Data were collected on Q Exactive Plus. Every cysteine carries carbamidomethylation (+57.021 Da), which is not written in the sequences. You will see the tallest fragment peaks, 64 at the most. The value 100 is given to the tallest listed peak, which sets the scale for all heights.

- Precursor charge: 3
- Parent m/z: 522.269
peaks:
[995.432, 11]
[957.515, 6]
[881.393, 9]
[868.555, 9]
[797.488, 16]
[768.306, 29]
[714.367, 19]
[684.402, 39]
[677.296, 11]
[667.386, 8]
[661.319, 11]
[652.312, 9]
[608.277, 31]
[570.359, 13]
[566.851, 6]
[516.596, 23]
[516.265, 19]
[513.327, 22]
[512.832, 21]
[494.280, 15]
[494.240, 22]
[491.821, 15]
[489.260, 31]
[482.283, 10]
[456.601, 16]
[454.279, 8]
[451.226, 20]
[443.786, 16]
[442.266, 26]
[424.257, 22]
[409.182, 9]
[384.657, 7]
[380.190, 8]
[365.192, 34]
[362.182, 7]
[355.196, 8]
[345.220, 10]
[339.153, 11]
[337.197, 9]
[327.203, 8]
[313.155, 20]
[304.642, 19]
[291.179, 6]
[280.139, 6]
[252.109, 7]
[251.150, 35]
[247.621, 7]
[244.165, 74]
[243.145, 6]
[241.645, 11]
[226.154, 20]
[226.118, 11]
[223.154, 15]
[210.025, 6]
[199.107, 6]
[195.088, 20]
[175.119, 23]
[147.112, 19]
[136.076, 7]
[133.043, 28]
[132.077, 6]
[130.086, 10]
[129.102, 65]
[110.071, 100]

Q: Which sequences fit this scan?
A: HGGIENCLNKPTPK [0.99]

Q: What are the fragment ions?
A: 110.07 = imm H; 129.10 = y1-18; 130.09 = y1-17; 133.04 = imm C(cam); 147.11 = y1; 195.09 = b2; 199.11 = int. PT; 226.15 = y2-18; 243.15 = int. NK; 244.17 = y2; 247.62 = b5^2+; 252.11 = b3; 304.64 = b6^2+; 327.20 = y3-18; 337.20 = a4; 365.19 = b4; 384.66 = b7^2+; 424.26 = y4-18; 442.27 = y4; 494.24 = b5; 516.27 = p-18^3+; 516.60 = p-17^3+; 570.36 = y5; 608.28 = b6; 652.31 = b12-18^2+; 661.32 = b12^2+; 684.40 = y6; 714.37 = y13^2+; 768.31 = b7; 797.49 = y7; 881.39 = b8; 957.52 = y8; 995.43 = b9

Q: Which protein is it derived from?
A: Protein Jumonji (Jarid2, Q62315), residues 1202 to 1215.